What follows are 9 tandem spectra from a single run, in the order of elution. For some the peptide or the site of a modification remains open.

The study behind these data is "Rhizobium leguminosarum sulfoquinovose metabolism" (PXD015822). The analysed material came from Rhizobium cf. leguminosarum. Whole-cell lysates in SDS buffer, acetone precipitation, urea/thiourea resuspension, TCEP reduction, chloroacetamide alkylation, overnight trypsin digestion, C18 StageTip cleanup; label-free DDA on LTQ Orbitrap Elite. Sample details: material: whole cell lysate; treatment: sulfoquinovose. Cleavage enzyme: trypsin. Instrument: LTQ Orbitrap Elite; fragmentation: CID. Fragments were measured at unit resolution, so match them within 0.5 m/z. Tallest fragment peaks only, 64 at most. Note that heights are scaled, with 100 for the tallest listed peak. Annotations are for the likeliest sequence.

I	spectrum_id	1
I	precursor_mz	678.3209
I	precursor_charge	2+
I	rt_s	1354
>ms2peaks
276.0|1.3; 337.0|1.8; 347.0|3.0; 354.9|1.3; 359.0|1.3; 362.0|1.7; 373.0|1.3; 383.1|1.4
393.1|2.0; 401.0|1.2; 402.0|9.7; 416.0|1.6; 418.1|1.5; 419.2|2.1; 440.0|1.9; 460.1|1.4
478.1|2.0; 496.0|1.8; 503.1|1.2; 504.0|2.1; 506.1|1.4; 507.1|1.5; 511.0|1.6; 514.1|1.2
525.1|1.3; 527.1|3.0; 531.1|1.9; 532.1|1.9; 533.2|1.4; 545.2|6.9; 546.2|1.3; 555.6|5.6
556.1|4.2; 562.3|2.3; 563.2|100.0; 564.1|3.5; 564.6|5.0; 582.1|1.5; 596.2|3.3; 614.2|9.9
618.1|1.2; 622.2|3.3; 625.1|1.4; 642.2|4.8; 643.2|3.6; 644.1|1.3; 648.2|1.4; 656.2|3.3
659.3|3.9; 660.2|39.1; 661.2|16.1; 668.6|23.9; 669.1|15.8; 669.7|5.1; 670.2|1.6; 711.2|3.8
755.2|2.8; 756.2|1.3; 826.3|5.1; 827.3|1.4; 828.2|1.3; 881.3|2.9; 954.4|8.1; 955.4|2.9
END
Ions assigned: y4 = 527.1 | y5 = 642.2 | precursor-H2O++ = 668.6 | y6 = 755.2 | y6 13C = 756.2 | y7 = 826.3 | y7 13C = 827.3 | y9 = 954.4 | y9 13C = 955.4
Likeliest peptide: EDGVGAAIDEHNK isolated at M+1 (good, 90%)
Formula: C55H87N17O23 | Calculated monoisotopic mass: 1353.6161 Da | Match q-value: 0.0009

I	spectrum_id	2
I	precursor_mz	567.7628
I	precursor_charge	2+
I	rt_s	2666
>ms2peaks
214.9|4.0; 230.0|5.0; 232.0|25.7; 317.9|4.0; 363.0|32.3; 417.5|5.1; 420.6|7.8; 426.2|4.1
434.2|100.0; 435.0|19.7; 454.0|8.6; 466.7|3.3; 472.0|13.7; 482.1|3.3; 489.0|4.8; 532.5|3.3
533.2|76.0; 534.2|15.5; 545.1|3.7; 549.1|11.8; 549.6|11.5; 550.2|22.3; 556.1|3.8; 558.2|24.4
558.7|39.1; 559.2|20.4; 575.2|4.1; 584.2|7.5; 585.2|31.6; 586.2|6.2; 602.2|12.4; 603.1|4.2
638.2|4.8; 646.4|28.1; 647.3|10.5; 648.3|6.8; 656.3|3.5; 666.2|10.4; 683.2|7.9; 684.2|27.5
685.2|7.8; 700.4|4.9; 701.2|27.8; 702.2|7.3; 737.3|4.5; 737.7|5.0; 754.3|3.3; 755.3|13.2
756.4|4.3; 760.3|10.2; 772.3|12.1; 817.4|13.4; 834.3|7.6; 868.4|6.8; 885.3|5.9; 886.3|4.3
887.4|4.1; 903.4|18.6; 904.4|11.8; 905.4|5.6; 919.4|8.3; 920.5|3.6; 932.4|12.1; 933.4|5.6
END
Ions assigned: y2 = 232.0 | y3 = 363.0 | y4 = 434.2 | y4 13C = 435.0 | y9++ = 466.7 | b5-NH3 = 472.0 | b5 = 489.0 | y5 = 533.2 | y5 13C = 534.2 | precursor-H2O++ = 558.7 | b6-H2O = 584.2 | b6-NH3 = 585.2 | b6-NH3 13C = 586.2 | b6 = 602.2 | b6 13C = 603.1 | y6 = 646.4 | y6 13C = 647.3 | b7-H2O = 683.2 | b7-NH3 = 684.2 | b7-NH3 13C = 685.2 | b7 = 701.2 | b7 13C = 702.2 | b8-H2O = 754.3 | b8-NH3 = 755.3 | b8-NH3 13C = 756.4 | y7 = 760.3 | b8 = 772.3 | y8 = 817.4 | b9-H2O = 885.3 | b9 = 903.4 | b9 13C = 904.4 | y9 = 932.4 | y9 13C = 933.4
Likeliest peptide: N(deam)SDGNLVAMGR (firm, 98%)
Formula: C44H75N15O18S | Calculated monoisotopic mass: 1133.5135 Da | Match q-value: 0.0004

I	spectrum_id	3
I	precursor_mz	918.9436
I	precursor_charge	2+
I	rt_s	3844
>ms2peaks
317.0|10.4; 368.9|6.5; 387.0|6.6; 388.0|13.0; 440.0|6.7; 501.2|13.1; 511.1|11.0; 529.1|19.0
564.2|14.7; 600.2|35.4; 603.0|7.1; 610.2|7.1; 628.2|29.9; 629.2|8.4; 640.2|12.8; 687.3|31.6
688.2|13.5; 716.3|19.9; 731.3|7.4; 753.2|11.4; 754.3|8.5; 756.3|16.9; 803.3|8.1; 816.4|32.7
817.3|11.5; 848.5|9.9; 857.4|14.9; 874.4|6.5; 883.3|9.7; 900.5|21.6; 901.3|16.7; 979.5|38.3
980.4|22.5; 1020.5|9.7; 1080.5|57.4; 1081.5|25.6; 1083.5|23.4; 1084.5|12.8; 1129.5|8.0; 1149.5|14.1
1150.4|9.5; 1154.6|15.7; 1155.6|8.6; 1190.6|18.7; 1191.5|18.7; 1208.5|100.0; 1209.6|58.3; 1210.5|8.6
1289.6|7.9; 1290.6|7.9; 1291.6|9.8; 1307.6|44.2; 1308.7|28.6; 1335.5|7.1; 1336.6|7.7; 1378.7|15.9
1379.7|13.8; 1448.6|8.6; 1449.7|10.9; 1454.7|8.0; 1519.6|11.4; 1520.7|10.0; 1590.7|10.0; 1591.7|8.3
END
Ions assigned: b4 = 387.0 | b5-H2O = 440.0 | a6 or y5 = 501.2 | b6-H2O = 511.1 | b6 = 529.1 | a7 = 600.2 | b7-H2O = 610.2 | b7 = 628.2 | b7 13C = 629.2 | y7 = 687.3 | y7 13C = 688.2 | b8 = 756.3 | y8 = 816.4 | y8 13C = 817.3 | b9 = 857.4 | y17++ = 883.3 | y9 = 979.5 | y9 13C = 980.4 | b10 = 1020.5 | y10 = 1080.5 | y10 13C = 1081.5 | b11 = 1149.5 | b11 13C = 1150.4 | y11-H2O = 1190.6 | y11-NH3 = 1191.5 | y11 = 1208.5 | y11 13C = 1209.6 | y12-H2O = 1289.6 | y12 = 1307.6 | y12 13C = 1308.7 | b13 = 1335.5 | y13 = 1378.7 | y13 13C = 1379.7 | b14 = 1448.6 | y14 = 1449.7 | b15 = 1519.6 | b15 13C = 1520.7 | b16 = 1590.7 | b16 13C = 1591.7
Likeliest peptide: AEADAAVQTYEGELAAAR isolated at M+1 (firm, 99%)
Formula: C77H122N22O30 | Calculated monoisotopic mass: 1834.8697 Da | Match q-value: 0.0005

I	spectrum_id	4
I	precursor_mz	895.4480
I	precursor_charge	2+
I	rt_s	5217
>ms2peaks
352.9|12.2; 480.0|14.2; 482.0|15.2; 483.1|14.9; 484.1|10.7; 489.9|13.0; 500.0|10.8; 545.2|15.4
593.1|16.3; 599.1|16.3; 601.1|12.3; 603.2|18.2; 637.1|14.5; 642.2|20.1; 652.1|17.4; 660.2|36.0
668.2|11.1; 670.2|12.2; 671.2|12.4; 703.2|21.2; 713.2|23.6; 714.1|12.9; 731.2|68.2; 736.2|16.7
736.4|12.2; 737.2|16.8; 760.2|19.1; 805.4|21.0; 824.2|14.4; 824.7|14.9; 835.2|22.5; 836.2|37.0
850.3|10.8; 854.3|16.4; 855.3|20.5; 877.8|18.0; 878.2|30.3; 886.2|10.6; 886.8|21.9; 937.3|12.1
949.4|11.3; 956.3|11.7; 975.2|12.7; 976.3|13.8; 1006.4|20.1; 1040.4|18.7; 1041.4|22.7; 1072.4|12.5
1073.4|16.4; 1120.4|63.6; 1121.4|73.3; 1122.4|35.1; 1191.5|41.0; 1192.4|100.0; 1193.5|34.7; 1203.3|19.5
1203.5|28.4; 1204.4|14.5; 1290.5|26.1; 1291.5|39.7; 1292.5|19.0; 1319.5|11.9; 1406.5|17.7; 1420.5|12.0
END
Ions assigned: -
Likeliest peptide: unidentified

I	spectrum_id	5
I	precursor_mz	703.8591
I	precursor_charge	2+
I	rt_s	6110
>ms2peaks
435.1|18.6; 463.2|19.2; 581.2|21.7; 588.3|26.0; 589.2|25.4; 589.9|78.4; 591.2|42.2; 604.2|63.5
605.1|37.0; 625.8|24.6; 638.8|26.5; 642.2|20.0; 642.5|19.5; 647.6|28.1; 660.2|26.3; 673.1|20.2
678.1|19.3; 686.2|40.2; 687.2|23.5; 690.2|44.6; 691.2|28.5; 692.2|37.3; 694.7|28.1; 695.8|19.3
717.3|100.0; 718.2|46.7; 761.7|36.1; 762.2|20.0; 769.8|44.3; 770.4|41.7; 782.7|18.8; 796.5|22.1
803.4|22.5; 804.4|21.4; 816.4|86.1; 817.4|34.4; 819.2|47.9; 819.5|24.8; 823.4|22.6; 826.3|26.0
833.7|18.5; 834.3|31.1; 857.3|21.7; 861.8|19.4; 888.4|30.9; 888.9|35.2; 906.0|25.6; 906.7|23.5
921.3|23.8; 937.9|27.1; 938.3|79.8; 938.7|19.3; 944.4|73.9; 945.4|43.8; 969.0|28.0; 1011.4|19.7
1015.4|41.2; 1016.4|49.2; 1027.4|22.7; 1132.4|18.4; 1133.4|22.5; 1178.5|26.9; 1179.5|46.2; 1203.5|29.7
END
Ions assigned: a4 = 435.1 | b4 = 463.2 | y11++ = 589.9 | y6 = 604.2 | b6 = 690.2 | precursor-H2O++ = 694.7 | y7 = 717.3 | y7 13C = 718.2 | b7 = 803.4 | y8 = 816.4 | y8 13C = 817.4 | y9 = 944.4 | y9 13C = 945.4 | y10 = 1015.4 | b10 = 1132.4 | y11 = 1178.5 | b11 = 1203.5
Likeliest peptide: N(deam)IYAQVIDDVAGK (good, 85%); NIYAQ(deam)VIDDVAGK (speculative, 5%)
Formula: C62H99N15O22 | Calculated monoisotopic mass: 1405.7089 Da | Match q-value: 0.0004

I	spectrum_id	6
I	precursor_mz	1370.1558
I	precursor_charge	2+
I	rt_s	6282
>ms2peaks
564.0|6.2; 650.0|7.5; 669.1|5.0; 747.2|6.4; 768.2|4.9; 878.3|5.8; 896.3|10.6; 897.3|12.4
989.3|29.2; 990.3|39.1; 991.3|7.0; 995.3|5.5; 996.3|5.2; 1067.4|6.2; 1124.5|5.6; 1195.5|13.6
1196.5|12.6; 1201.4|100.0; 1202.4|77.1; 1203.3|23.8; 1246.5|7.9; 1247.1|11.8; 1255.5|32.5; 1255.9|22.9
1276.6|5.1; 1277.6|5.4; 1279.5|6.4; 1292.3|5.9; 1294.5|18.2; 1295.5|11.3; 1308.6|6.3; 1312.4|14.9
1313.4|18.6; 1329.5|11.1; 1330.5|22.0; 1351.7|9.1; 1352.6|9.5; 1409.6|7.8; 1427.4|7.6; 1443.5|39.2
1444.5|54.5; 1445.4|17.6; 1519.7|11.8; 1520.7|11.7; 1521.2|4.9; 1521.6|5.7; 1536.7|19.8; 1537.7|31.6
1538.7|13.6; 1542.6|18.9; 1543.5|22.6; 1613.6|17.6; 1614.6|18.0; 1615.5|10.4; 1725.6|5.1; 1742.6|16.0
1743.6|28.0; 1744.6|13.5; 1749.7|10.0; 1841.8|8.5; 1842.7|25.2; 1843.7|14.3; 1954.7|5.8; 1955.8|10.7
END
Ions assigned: b9-H2O = 878.3 | b9 = 896.3 | y8 = 989.3 | b10 = 995.3 | b11 = 1124.5 | b12 = 1195.5 | b12 13C = 1196.5 | y10 = 1201.4 | y10 13C = 1202.4 | y23-H2O++ = 1246.5 | y23++ = 1255.5 | b13-H2O = 1276.6 | b13-NH3 = 1277.6 | b13 = 1294.5 | b13 13C = 1295.5 | y11-NH3 = 1312.4 | y11 = 1329.5 | b14 = 1409.6 | y12-NH3 = 1427.4 | y12 = 1444.5 | y12 13C = 1445.4 | b15-H2O = 1519.7 | b15 = 1537.7 | b15 13C = 1538.7 | y13 = 1543.5 | y15-H2O = 1725.6 | y15 = 1743.6 | y15 13C = 1744.6 | b17 = 1749.7 | y16 = 1842.7 | y16 13C = 1843.7 | y17 = 1955.8
Likeliest peptide: EVPDVATAIVEAVN(deam)QPDPNQSWSDR isolated at M+1 (tentative, 60%); EVPDVATAIVEAVNQ(deam)PDPNQSWSDR isolated at M+1 (speculative, 20%); EVPDVATAIVEAVNQPDPN(deam)QSWSDR isolated at M+1 (speculative, 10%)

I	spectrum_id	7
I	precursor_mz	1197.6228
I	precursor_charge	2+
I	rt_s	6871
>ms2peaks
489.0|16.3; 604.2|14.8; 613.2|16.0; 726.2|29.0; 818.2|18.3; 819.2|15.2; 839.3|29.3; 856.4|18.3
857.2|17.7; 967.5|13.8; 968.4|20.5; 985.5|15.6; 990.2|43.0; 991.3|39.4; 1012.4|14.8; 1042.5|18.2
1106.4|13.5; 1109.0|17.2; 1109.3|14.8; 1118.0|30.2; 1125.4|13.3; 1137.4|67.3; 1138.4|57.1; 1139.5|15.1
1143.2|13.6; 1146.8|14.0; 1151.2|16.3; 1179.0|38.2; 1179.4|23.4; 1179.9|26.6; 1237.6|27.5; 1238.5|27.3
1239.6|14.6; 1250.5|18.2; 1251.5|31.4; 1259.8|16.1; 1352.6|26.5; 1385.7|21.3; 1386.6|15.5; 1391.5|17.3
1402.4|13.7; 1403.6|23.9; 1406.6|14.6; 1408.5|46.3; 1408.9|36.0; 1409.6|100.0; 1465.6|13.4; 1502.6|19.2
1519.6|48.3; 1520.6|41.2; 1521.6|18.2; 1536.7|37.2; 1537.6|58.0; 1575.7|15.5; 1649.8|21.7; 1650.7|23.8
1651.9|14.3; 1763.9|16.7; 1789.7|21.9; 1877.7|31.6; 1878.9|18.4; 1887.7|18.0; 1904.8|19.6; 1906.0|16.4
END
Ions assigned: y5 = 489.0 | y6 = 604.2 | b6-H2O = 613.2 | b7-H2O = 726.2 | y8 = 818.2 | b8-H2O = 839.3 | b9-H2O = 967.5 | b9-NH3 = 968.4 | b9 = 985.5 | y10 = 990.2 | b10 = 1042.5 | y21++ = 1118.0 | b11-H2O = 1125.4 | y11 = 1137.4 | y11 13C = 1138.4 | y22++ = 1146.8 | y12 = 1250.5 | b13-H2O = 1385.7 | y14-NH3 = 1391.5 | b13 = 1403.6 | y14 = 1408.5 | y15 = 1536.7 | b15 = 1575.7 | y16 = 1649.8 | y16 13C = 1650.7 | b17 = 1789.7 | y18 = 1877.7 | y18 13C = 1878.9 | b18-NH3 = 1887.7 | b18 = 1904.8
Likeliest peptide: TGPFLN(deam)LIQGTIFGDDVDGTIAK isolated at M+1 (fair, 70%); TGPFLNLIQ(deam)GTIFGDDVDGTIAK isolated at M+1 (speculative, 20%)

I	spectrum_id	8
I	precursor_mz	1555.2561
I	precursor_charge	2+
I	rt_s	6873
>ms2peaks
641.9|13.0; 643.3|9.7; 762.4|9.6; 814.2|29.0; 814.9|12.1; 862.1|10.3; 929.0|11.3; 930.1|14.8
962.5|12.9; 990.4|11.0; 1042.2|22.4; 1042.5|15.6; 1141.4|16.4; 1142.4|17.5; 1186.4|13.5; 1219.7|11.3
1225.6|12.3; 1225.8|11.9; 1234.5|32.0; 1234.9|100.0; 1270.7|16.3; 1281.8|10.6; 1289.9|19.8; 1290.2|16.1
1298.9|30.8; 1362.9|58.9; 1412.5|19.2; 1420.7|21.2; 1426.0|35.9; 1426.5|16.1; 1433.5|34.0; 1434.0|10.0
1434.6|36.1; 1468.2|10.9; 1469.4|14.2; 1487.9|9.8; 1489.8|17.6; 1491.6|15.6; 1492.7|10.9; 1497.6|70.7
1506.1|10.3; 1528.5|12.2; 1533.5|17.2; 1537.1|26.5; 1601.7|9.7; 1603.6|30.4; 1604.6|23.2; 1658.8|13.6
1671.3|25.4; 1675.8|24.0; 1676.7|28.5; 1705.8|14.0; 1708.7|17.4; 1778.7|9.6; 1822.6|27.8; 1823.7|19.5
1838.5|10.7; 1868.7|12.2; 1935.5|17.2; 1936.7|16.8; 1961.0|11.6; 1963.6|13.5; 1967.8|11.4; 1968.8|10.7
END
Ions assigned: y5 = 643.3 | y8 = 930.1 | y10 = 1142.4 | y21++ = 1186.4 | y22++ = 1234.9 | y23++ = 1298.9 | y25++ = 1362.9 | y12 = 1434.6 | y27++ = 1469.4 | y28++ = 1497.6 | y13 = 1533.5 | b17-NH3 = 1658.8 | b17 = 1675.8 | b17 13C = 1676.7 | y15 = 1705.8 | y16 = 1868.7 | b19 = 1967.8 | b19 13C = 1968.8
Likeliest peptide: DGLVGAQPGTTPFYTAVYEVLDGN(deam)EQNPR (tentative, 40%); DGLVGAQPGTTPFYTAVYEVLDGNEQNPR isolated at M+1 (tentative, 40%); DGLVGAQPGTTPFYTAVYEVLDGNEQN(deam)PR (speculative, 5%)

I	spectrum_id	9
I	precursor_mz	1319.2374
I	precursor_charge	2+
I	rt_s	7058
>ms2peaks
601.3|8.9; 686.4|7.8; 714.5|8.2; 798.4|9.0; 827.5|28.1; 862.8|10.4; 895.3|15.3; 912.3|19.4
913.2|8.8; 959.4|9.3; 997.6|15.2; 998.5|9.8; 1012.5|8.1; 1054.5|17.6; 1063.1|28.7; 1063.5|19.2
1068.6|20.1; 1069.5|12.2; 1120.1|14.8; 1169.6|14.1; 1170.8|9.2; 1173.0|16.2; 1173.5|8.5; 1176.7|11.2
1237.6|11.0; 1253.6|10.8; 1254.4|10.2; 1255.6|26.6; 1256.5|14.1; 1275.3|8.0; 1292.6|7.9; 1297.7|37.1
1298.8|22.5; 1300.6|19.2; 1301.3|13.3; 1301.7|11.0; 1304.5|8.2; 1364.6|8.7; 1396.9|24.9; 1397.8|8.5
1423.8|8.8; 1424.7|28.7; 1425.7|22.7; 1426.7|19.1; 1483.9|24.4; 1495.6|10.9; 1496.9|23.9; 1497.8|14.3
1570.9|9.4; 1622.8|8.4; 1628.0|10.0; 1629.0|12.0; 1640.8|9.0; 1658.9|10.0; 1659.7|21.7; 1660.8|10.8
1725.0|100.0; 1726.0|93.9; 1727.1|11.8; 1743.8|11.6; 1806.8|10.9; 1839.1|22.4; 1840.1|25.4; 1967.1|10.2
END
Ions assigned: y7 = 601.3 | y8 = 714.5 | b8 = 798.4 | y9 = 827.5 | b9 = 912.3 | b9 13C = 913.2 | y11 = 997.6 | y11 13C = 998.5 | y22++ = 1012.5 | y23++ = 1063.1 | y12 = 1068.6 | y12 13C = 1069.5 | y13 = 1169.6 | y13 13C = 1170.8 | y14 = 1297.7 | y14 13C = 1298.8 | y15 = 1396.9 | y15 13C = 1397.8 | y16 = 1483.9 | y17 = 1570.9 | b17-NH3 = 1622.8 | y18 = 1628.0 | y18 13C = 1629.0 | y19 = 1725.0 | y19 13C = 1726.0 | y20 = 1839.1 | y20 13C = 1840.1 | y21 = 1967.1
Likeliest peptide: DGLLITGQNPGSSVQTAGILLAAVAAAK isolated at M+1 (good, 85%); DGLLITGQN(deam)PGSSVQTAGILLAAVAAAK (speculative, 10%)
Formula: C115H198N32O38 | Calculated monoisotopic mass: 2635.4545 Da | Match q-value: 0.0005